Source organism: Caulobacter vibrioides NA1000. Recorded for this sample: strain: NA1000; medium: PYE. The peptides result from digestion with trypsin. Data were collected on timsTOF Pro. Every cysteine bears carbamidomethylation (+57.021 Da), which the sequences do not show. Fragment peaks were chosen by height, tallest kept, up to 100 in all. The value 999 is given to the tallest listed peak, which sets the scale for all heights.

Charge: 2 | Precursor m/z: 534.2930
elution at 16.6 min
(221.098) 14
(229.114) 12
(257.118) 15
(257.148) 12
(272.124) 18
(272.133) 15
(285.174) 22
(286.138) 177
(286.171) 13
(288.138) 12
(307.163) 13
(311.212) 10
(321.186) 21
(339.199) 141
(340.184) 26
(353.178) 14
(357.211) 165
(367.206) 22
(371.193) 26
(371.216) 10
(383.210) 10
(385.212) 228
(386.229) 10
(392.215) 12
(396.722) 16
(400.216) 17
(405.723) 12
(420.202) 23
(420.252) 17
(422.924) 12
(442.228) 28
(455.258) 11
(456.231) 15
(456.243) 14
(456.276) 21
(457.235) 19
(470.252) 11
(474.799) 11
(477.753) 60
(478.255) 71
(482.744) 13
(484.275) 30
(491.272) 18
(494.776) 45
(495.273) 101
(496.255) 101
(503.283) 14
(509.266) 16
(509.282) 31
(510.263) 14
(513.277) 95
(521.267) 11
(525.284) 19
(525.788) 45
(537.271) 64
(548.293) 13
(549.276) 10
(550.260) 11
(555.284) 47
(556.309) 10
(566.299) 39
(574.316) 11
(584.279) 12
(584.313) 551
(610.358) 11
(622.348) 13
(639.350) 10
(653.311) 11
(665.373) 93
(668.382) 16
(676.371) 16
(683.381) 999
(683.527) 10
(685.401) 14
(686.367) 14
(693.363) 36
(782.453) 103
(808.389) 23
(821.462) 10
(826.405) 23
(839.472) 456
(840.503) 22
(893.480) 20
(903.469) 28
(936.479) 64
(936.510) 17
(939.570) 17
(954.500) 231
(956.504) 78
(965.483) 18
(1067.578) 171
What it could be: {"LDGVVAQTHK": "near certain, 99%"}
Mods: none; Theoretical neutral mass: 1066.5771 Da; Matched intensity: 73%; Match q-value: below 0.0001; Observed mass: 1066.571 Da; Peptide ends: one end was not made by the enzyme
Fragment assignments: y4 at 513.277 | y5 at 584.313 | y7 at 782.453 | y8 at 839.472 | y9 at 954.500 | y9 2+ at 477.753 | b3 at 286.138 | b4 at 385.212 | b5 at 484.275 | b7 at 683.381 | y3-H2O at 367.206 | y4-H2O at 495.273 | y4-NH3 at 496.255 | y5-H2O at 566.299 | y7-NH3 2+ at 383.210 | y8-H2O at 821.462 | y9-H2O at 936.479 | b9-H2O at 903.469 | a4 at 357.211 | precursor-H2O 2+ at 525.284 | precursor-NH3 2+ at 525.788 | precursor at 1067.578 | DGV internal at 272.124 | DGVV internal at 371.193 | VAQT internal at 400.216 | y9 2+ 13C at 478.255